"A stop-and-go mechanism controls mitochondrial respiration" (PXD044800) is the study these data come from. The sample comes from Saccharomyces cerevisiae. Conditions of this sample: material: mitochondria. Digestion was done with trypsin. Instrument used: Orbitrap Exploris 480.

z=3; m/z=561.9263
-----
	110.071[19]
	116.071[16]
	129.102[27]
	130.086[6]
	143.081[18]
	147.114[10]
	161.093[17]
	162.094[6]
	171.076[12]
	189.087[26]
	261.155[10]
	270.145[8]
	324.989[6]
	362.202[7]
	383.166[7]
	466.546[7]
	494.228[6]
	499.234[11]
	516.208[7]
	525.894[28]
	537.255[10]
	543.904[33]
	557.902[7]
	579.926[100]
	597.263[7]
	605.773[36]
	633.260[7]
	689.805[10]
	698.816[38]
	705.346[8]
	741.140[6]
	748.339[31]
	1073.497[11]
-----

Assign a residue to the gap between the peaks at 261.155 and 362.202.
The gap equals 101.047 and corresponds to threonine (T), which has a residue mass of 101.048.

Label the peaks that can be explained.
698.816 -> y_13²⁺, 605.773 -> y_11²⁺, 748.339 -> y_14²⁺, 129.102 -> y_1-H2O, 189.087 -> b_2, 110.071 -> immonium H, 161.093 -> a_2, 171.076 -> b_2-H2O, 1073.497 -> y_10, 499.234 -> y_14³⁺, 537.255 -> y_10²⁺, 261.155 -> y_2, 147.114 -> y_1, 689.805 -> y_13-H2O²⁺, 270.145 -> b_3-H2O, 705.346 -> y_6, 597.263 -> y_11-NH3²⁺, 362.202 -> y_3, 130.086 -> y_1-NH3

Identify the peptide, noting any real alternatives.
STVGEHSSGHQQSTNK, confident